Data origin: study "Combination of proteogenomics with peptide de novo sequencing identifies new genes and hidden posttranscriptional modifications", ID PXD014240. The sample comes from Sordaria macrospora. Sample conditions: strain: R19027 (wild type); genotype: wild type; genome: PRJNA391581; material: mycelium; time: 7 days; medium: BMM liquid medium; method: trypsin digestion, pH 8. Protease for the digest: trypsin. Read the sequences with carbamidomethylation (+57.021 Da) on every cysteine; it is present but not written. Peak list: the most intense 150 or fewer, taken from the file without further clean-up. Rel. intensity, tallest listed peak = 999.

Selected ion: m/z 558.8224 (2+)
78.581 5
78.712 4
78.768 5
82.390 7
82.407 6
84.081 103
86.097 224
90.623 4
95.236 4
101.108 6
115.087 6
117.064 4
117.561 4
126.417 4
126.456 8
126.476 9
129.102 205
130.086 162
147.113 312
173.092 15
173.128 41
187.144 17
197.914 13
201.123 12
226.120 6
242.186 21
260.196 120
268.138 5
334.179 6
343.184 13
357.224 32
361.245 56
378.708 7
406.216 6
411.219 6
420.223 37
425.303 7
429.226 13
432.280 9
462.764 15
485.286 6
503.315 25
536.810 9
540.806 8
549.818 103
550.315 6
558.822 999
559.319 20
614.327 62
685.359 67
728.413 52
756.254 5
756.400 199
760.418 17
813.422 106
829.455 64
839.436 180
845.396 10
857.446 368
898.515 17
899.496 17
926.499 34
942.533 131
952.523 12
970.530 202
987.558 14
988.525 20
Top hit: SLRQEAATLK
Reliability: 99%
Modifications: none
Molecular formula: C47H85N15O16
Error: +0.3 ppm
Explained intensity: 90%
Bonds covered: 8 of 9
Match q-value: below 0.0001
Protein's organism: Sordaria macrospora
Neutral mass: 1115.630 Da
Residues the ladder does not order: S1-L2
Peak annotations:
* 84.081 = imm K-NH3
* 86.097 = imm L/I
* 101.108 = imm K
* 129.102 = y1-H2O
* 130.086 = y1-NH3
* 147.113 = y1
* 173.092 = int. AT
* 173.128 = a2
* 201.123 = b2
* 242.186 = y2-H2O
* 260.196 = y2
* 334.179 = b6-H2O++
* 343.184 = b6++
* 357.224 = b3
* 361.245 = y3
* 420.223 = b8-H2O++
* 429.226 = b8++
* 432.280 = y4
* 485.286 = b4
* 503.315 = y5
* 549.818 = parent-H2O++
* 550.315 = parent-H2O++ isotope
* 558.822 = parent++
* 559.319 = parent++ isotope
* 614.327 = b5
* 685.359 = b6
* 756.400 = b7
* 760.418 = y7
* 829.455 = a8
* 839.436 = b8-H2O
* 857.446 = b8
* 898.515 = y8-H2O
* 899.496 = y8-NH3
* 942.533 = a9
* 952.523 = b9-H2O
* 970.530 = b9